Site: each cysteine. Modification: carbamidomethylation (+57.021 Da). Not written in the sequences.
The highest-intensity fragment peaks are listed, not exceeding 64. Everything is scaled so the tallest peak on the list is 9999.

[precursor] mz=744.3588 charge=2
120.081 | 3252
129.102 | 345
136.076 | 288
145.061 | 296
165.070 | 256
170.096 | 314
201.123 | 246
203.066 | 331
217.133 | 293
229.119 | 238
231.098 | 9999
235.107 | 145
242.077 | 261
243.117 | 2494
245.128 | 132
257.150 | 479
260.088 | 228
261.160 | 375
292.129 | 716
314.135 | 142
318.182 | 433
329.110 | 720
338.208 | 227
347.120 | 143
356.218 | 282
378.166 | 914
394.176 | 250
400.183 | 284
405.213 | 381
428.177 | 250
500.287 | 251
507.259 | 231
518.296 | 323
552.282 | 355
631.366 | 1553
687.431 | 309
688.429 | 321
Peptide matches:
- GSDSVFSGFLLFPD (good)
Mass error: +3.4 ppm
Cleavages seen: 5 of 13
Stretches of unproven order: G1-S2, V5-L11, P13-D14
Marked peaks:
231.098: y2
378.166: y3
145.061: b2
260.088: b3
347.120: b4
242.077: b3-18
329.110: b4-18
428.177: b5-18
203.066: internal-SD
217.133: internal-FP-28
235.107: internal-FS
245.128: internal-FP
261.160: internal-FL
292.129: internal-FSG
318.182: internal-GFL
405.213: internal-SGFL
120.081: F immonium

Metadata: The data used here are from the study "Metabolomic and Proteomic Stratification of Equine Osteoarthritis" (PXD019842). The analysed material came from Equus caballus. Experimental condition: material: synovial fluid; extract: ProteoMiner depleted. Digestion was done with trypsin. Note that the instrument was Q Exactive.